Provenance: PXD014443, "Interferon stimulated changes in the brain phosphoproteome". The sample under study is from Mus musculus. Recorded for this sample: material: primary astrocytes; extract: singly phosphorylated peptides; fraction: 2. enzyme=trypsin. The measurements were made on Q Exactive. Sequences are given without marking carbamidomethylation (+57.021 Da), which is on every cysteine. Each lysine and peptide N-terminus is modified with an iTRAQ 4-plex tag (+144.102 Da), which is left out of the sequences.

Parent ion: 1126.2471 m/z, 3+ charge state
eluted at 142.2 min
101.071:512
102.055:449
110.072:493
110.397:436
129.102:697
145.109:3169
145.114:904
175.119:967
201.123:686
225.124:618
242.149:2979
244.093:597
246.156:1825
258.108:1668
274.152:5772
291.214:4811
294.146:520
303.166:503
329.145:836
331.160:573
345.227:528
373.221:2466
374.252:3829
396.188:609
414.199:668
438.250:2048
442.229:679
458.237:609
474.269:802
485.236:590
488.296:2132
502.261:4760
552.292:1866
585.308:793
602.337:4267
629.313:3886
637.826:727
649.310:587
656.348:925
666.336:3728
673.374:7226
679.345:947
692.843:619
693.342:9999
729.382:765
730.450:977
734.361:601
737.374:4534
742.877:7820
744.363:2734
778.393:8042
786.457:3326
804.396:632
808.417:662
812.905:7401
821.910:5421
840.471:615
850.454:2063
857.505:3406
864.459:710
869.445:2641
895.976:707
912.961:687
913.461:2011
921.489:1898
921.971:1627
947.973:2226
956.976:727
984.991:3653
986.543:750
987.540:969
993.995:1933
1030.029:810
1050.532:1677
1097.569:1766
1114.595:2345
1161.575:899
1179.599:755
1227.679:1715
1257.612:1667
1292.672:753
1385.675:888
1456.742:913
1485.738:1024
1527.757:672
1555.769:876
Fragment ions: [(291.214, "y1"), (438.250, "y2"), (552.292, "y3"), (666.336, "y4"), (737.374, "y5"), (850.454, "y6"), (921.489, "y7"), (1050.532, "y8"), (274.152, "b1"), (373.221, "b2"), (502.261, "b3"), (744.363, "b5"), (1257.612, "b9"), (629.313, "b9++"), (1385.675, "b10"), (693.342, "b10++"), (742.877, "b11++"), (1555.769, "b12"), (778.393, "b12++"), (821.910, "b13++"), (921.971, "b15++"), (993.995, "b17++"), (374.252, "y2-CH4SO"), (488.296, "y3-CH4SO"), (602.337, "y4-CH4SO"), (649.310, "y4-NH3"), (673.374, "y5-CH4SO"), (786.457, "y6-CH4SO"), (986.543, "y8-CH4SO"), (1114.595, "y9-CH4SO"), (1161.575, "y9-NH3"), (1227.679, "y10-CH4SO"), (637.826, "y10-NH3++"), (734.361, "b11-NH3++"), (812.905, "b13-H2O++"), (869.445, "b14-H2O++"), (912.961, "b15-H2O++"), (913.461, "b15-NH3++"), (956.976, "b16-NH3++"), (984.991, "b17-H2O++"), (246.156, "a1"), (345.227, "a2"), (474.269, "a3"), (201.123, "internal-SL"), (242.149, "internal-IQ"), (244.093, "internal-DQ"), (258.108, "internal-EQ"), (329.145, "internal-QEA"), (331.160, "internal-SSGV"), (414.199, "internal-DQVA"), (442.229, "internal-IQEA"), (485.236, "internal-EQNL"), (101.071, "Imm-Q"), (102.055, "Imm-E"), (145.109, "intact tag")]
Top candidate: EVEQNLERDQVASLSSGVIQEALANNM[+15.9949]K
Confidence: 0.99
Could also be: none
Mods: oxidation on M27 | Chemical formula: C135[13C]6H238N40[15N]2O51S | Precursor mass error: +0.3 ppm | Share of listed intensity explained: 84% | Cleavages seen: 19 of 27 | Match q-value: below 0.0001 | Taxon: Mus musculus | Precursor neutral mass: 3375.719 Da | Stretches of unproven order: Q4-N5, L6-D9, L14-S15, S16-G17, V18-Q20